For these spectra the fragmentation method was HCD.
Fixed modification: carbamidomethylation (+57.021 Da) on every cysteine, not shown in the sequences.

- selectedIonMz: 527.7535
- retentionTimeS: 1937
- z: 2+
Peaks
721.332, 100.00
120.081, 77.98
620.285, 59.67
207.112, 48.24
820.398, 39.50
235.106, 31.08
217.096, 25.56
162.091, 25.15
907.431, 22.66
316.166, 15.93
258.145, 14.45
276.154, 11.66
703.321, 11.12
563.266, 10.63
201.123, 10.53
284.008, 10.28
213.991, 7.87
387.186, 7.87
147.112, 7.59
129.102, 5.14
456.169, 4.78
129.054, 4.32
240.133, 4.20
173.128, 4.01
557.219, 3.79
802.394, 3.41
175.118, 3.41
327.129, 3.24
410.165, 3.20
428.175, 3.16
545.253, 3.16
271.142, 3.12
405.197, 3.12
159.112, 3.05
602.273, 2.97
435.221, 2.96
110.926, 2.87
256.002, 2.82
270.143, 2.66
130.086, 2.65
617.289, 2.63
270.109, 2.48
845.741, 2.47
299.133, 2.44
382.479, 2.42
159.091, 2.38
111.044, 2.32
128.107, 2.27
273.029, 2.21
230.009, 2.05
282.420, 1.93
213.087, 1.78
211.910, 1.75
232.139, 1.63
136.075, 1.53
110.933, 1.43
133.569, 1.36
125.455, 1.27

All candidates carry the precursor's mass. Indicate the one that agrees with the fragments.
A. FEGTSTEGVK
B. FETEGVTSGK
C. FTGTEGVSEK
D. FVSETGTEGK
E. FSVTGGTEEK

Option E. Ion types: b and y; matched: 2 for A, 2 for B, 3 for C, 3 for D and 10 for E.

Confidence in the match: near certain
Fragment assignments: 147.112 y1, 276.154 y2, 405.197 y3, 563.266 y5, 620.285 y6, 721.332 y7, 820.398 y8, 907.431 y9, 235.106 b2, 435.221 b4, 129.102 y1-H2O, 130.086 y1-NH3, 258.145 y2-H2O, 387.186 y3-H2O, 545.253 y5-H2O, 602.273 y6-H2O, 703.321 y7-H2O, 802.394 y8-H2O, 217.096 b2-H2O, 316.166 b3-H2O, 207.112 a2, 173.128 VT-CO internal, 201.123 VT internal, 120.081 imm(F)